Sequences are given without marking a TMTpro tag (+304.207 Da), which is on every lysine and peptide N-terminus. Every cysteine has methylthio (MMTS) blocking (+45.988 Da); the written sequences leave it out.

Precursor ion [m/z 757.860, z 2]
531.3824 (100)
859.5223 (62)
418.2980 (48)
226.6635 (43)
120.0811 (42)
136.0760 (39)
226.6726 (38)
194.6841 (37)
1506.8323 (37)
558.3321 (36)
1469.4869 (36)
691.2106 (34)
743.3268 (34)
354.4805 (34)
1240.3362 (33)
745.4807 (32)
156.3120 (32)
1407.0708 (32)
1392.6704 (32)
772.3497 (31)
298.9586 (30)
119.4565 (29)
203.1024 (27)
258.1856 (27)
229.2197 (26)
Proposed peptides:
1. ILVDNLCDME: 70%
Neutral mass: 1513.705 Da
Peak assignments: b1 at 418.2980 | b2 at 531.3824 | b4 at 745.4807 | b5 at 859.5223

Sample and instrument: The sample was sourced from Homo sapiens. Experimental condition: strain: LNCaP; material: nuclear lysate. Digestion of the proteins employed trypsin. MS/MS on Orbitrap Exploris 480, fragmentation by HCD.